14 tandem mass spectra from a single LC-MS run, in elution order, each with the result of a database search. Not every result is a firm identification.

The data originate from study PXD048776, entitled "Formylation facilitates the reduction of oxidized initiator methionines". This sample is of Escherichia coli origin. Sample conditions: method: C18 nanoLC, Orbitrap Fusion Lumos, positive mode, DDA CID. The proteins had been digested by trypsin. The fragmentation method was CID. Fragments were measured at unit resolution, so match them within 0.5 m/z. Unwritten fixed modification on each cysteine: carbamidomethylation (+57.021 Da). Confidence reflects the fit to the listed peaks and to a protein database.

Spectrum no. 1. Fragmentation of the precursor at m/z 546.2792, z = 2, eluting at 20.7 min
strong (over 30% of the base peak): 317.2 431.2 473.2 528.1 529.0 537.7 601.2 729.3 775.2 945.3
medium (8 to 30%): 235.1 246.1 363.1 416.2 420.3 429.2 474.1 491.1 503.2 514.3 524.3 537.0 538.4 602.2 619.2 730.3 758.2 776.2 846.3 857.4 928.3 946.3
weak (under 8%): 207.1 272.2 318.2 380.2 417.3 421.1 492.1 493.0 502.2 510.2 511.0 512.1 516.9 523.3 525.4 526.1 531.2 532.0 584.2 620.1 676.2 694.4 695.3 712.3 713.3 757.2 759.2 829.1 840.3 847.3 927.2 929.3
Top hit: M(diox)AQQQGVAVK, probability 90%
Source protein: NAD-dependent malic enzyme (maeA, Q8XAS9); Precursor neutral mass: 1090.544 Da
Peak identities:
a2	207.1
b2	235.1
y2	246.1
y3	317.2
b3	363.1
y4	416.2
y8^2+	429.2
y5	473.2
b4	491.1
b4 isotope	492.1
y6-NH3	584.2
y6	601.2
y6 isotope	602.2
b5	619.2
b5 isotope	620.1
b6	676.2
y7-NH3	712.3
y7-NH3 isotope	713.3
y7	729.3
y7 isotope	730.3
b7-H2O	757.2
b7-NH3	758.2
b7-NH3 isotope	759.2
b7	775.2
b7 isotope	776.2
y8-NH3	840.3
b8	846.3
b8 isotope	847.3
y8	857.4
b9-NH3 or y9	928.3
b9	945.3
b9 isotope	946.3

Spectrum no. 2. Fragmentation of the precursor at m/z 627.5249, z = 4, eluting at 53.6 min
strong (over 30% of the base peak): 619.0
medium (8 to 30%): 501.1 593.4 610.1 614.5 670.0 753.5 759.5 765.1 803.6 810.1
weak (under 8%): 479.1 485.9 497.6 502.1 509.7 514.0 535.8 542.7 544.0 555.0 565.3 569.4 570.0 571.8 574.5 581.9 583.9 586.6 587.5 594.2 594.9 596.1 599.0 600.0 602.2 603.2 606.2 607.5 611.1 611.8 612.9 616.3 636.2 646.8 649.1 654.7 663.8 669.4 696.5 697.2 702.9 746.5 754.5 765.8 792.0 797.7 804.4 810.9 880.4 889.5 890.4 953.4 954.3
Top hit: VDGLHYFSDNKDVDGDQTYM(diox)R, probability 85%
Source protein: Outer membrane porin C (ompC, P06996); Precursor neutral mass: 2506.070 Da
Peak identities:
y3	501.1
y3 isotope	502.1
b16^3+	593.4
b18^3+	670.0
y19^3+	765.1
b14^2+ or y20^3+	803.6

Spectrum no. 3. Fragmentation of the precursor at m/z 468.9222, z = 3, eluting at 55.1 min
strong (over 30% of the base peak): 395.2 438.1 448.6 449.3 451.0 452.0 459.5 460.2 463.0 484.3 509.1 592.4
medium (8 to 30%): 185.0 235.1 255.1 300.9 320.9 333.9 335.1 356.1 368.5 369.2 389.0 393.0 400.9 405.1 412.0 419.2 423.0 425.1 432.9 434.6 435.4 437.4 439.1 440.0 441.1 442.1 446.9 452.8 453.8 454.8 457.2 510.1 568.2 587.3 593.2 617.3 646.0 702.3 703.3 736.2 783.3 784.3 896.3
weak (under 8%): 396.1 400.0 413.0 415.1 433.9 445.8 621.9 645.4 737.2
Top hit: VINQLTGGLAGM(diox)AK, probability 40%
Precursor neutral mass: 1403.745 Da
Peak identities:
a2	185.0
y5^2+	255.1
y8^2+	368.5
y9^2+	419.2
y4	438.1
y4 isotope	439.1
b9^2+	448.6
precursor-H2O^3+	463.0
b10^2+	484.3
y5	509.1
y5 isotope	510.1
b5	568.2
y8	736.2
y8 isotope	737.2
b8	783.3
b9	896.3

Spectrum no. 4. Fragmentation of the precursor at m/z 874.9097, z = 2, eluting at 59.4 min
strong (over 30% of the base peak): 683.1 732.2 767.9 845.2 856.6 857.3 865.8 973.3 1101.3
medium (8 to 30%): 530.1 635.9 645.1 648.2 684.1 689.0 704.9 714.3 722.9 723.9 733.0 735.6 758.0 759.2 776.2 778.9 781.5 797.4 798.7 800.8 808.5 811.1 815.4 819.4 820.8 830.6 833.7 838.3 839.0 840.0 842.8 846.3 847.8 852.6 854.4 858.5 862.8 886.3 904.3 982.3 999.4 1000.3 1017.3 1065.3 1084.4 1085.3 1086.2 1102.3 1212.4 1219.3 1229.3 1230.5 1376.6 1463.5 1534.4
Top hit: TIASFQQQLSDM(diox)GYK, probability 85%
Source protein: Isocitrate lyase (aceA, P0A9G6); Precursor neutral mass: 1747.805 Da
Peak identities:
y4	530.1
y5	645.1
b6	648.2
y6	732.2
b7-NH3	759.2
y13^2+	767.9
b7	776.2
y7	845.2
y7 isotope	846.3
precursor-H2O^2+	865.8
b8-H2O	886.3
b8	904.3
y8	973.3
b9-H2O	999.4
b9	1017.3
y9-NH3	1084.4
y9-NH3 isotope	1085.3
y9	1101.3
y9 isotope	1102.3
y10-NH3	1212.4
b11	1219.3
y10	1229.3
y10 isotope	1230.5
y11	1376.6
y12	1463.5
y13	1534.4

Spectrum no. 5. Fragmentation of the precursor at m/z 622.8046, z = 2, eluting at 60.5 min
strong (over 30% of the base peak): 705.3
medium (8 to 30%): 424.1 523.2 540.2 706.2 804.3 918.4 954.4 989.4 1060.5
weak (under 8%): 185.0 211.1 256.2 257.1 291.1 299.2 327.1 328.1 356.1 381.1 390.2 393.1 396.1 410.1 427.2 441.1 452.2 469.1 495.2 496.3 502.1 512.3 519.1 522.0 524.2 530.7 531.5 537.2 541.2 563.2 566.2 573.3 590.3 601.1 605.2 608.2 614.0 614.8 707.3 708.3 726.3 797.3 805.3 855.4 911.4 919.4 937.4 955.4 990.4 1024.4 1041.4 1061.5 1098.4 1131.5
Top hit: GM(diox)INAVSFM(ox)VK, probability 85%
Source protein: Large ribosomal subunit protein uL30 (rpmD, P0AG53); Precursor neutral mass: 1243.595 Da
Peak identities:
y4-NH3	523.2
y4-NH3 isotope	524.2
y4	540.2
y4 isotope	541.2
b6-NH3	601.1
precursor-H2O^2+	614.0
b7	705.3
b7 isotope	706.2
y6	726.3

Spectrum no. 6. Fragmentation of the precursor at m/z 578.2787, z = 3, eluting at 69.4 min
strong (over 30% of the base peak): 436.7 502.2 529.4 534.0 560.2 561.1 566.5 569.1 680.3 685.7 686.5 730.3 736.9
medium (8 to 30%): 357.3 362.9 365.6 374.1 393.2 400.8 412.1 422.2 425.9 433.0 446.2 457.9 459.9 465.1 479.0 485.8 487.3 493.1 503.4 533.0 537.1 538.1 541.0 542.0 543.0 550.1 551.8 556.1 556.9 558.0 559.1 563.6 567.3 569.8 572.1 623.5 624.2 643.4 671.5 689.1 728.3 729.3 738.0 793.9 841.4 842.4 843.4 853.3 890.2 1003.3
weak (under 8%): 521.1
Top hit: unknown
Precursor neutral mass: 1731.814 Da

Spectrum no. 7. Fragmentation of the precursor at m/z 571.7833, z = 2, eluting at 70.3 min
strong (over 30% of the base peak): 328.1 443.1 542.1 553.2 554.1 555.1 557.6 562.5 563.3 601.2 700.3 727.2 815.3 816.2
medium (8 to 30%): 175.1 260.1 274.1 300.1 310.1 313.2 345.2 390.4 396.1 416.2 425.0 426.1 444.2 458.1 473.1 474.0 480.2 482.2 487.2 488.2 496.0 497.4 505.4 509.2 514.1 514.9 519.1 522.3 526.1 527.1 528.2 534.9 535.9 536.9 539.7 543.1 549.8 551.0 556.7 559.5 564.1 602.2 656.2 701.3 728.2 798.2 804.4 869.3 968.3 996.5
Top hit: (+26)-DWDVNAAAVR, probability 80%
Precursor neutral mass: 1141.552 Da
Peak identities:
y1	175.1
y2	274.1
a2	300.1
b2-H2O	310.1
b2	328.1
y3	345.2
y4	416.2
b3-H2O	425.0
b3	443.1
b3 isotope	444.2
y5	487.2
y5 isotope	488.2
a4	514.1
b4	542.1
b4 isotope	543.1
precursor-H2O^2+	562.5
y6	601.2
y6 isotope	602.2
b5	656.2
y7	700.3
y7 isotope	701.3
b6	727.2
b6 isotope	728.2
b7	798.2
y8	815.3
y8 isotope	816.2
b8	869.3
b9	968.3

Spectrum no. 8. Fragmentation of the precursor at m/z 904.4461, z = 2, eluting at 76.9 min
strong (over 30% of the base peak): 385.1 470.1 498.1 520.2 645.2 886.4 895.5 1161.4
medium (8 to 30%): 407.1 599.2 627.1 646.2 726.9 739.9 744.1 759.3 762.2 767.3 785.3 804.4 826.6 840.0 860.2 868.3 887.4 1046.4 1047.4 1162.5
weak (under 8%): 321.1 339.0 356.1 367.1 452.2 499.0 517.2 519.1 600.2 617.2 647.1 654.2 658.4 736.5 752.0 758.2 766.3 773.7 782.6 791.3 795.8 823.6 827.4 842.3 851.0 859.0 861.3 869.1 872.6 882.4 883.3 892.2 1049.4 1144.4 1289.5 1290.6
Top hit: (+26)-EAEYKDWTIEQITR, probability 70%
Precursor neutral mass: 1806.878 Da
Peak identities:
b3-NH3	339.0
b3	356.1
y4	517.2
b4	519.1
y10^2+	645.2
y5	646.2
b5	647.1
y11^2+	726.9
b6-H2O	744.1
y6	759.3
b6	762.2
y12^2+	791.3
y13^2+	826.6
y7-H2O	842.3
precursor-H2O^2+	895.5
y8	1046.4
y8 isotope	1047.4
b8	1049.4
y9	1161.4
y10	1289.5
y10 isotope	1290.6

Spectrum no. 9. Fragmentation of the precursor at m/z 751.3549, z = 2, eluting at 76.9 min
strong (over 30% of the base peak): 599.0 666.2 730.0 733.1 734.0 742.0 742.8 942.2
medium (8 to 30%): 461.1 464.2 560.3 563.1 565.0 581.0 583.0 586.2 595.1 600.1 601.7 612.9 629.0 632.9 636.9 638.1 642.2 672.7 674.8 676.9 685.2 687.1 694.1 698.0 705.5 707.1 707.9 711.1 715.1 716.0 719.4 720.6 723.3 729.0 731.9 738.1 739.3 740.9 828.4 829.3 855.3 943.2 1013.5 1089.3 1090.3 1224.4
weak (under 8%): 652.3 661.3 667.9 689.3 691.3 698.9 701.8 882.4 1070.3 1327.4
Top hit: AVELFSLM(ox)M(diox)QER, probability 80%
Precursor neutral mass: 1500.695 Da
Peak identities:
b5	560.3
y4	595.1
y9^2+	601.7
y10^2+	666.2
y6	855.3
y7	942.2
y7 isotope	943.2
b9	1070.3
y8	1089.3
y8 isotope	1090.3
b11	1327.4

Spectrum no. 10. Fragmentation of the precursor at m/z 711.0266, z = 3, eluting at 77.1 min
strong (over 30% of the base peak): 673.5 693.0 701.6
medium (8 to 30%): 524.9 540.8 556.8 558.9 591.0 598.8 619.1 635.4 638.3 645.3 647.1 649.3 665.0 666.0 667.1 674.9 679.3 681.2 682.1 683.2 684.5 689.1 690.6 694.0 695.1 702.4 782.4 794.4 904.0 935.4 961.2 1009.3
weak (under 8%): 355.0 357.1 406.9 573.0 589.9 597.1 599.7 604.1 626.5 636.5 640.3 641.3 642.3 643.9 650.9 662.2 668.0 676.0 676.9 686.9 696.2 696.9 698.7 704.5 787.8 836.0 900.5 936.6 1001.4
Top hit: LPNGAN(deam)YGFPVSTMHIVANK, probability 40%; or LPN(deam)GANYGFPVSTMHIVANK, probability 40%
Precursor neutral mass: 2130.058 Da
Peak identities for the leading candidate:
y11^2+	598.8
y19^3+	673.5
y14^2+	782.4
b15^2+ or y7-H2O	794.4
b17^2+	900.5
y17^2+	904.0
b9	935.4
b9 isotope	936.6
y18^2+	961.2

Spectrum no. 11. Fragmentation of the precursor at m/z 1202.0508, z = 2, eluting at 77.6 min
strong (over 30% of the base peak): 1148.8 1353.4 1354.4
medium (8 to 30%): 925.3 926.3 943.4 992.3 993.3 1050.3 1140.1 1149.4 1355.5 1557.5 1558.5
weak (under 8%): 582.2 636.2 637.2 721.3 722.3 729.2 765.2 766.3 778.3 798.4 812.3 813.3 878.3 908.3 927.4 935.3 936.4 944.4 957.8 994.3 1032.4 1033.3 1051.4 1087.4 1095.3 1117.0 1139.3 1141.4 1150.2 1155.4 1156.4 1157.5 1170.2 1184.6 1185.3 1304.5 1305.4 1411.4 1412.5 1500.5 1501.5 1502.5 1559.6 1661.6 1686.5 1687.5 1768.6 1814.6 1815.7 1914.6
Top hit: not identified
Precursor neutral mass: 2402.087 Da

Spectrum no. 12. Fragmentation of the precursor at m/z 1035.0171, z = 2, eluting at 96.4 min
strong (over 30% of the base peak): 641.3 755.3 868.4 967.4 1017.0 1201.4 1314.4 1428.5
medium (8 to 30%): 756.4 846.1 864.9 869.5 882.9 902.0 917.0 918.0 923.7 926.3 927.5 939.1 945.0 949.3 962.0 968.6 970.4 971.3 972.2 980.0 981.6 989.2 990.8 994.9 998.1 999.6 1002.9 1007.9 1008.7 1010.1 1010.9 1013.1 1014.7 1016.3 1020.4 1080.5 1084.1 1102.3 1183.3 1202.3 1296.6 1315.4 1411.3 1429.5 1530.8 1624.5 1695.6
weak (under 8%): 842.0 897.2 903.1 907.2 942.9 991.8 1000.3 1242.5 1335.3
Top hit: M(diox)EM(ox)VSFSELVLNPVAQVK, probability 85%
Source protein: Cytochrome bd-I ubiquinol oxidase subunit 1 (cydA, P0ABJ9); Precursor neutral mass: 2068.020 Da
Peak identities:
y6	641.3
y7	755.3
y7 isotope	756.4
y8	868.4
y8 isotope	869.5
y9	967.4
y9 isotope	968.6
b8	989.2
y10	1080.5
b9	1102.3
b10-H2O	1183.3
b10	1201.4
b10 isotope	1202.3
y12	1296.6
b11	1314.4
b11 isotope	1315.4
b12	1428.5
b12 isotope	1429.5
y14	1530.8
b14	1624.5
b15	1695.6

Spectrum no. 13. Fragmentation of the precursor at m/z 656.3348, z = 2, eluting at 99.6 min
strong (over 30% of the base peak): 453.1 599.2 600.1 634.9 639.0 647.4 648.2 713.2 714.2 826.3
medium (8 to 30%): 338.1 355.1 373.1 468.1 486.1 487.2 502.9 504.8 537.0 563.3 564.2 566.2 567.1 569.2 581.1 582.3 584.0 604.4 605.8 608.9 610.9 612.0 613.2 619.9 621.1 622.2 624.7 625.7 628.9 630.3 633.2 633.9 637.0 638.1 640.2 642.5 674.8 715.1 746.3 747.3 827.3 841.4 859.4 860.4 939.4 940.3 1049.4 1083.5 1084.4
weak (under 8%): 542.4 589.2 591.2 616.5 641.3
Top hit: DLGSLIFIDM(diox)R, probability 90%
Source protein: Aspartate--tRNA ligase (aspS, Q8XCI7); Precursor neutral mass: 1310.655 Da
Peak identities:
y2	338.1
b4-H2O	355.1
b4	373.1
y3	453.1
b5-H2O	468.1
b5	486.1
y9^2+	542.4
y4	566.2
y4 isotope	567.1
b6	599.2
b6 isotope	600.1
precursor-H2O^2+	647.4
y5	713.2
b7	746.3
b7 isotope	747.3
y6	826.3
y6 isotope	827.3
b8-H2O	841.4
b8	859.4
y7	939.4
y9	1083.5
y9 isotope	1084.4

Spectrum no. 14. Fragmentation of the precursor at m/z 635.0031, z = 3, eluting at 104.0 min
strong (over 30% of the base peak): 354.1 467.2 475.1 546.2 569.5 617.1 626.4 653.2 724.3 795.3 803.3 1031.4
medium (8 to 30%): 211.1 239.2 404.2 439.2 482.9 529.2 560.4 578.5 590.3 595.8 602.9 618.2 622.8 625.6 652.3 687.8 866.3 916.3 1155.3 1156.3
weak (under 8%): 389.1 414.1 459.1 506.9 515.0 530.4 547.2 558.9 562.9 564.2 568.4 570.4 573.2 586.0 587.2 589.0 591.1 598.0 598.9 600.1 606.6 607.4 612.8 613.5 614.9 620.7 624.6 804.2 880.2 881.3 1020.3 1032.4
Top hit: (+26)-NAEFLQAYGVAIADGPLK, probability 25%
Precursor neutral mass: 1901.987 Da
Peak identities:
y4	414.1
y5	529.2
y5 isotope	530.4
b10^2+	560.4
b11^2+	595.8
b12^2+ or y13^2+	652.3
b13^2+	687.8
b9	1020.3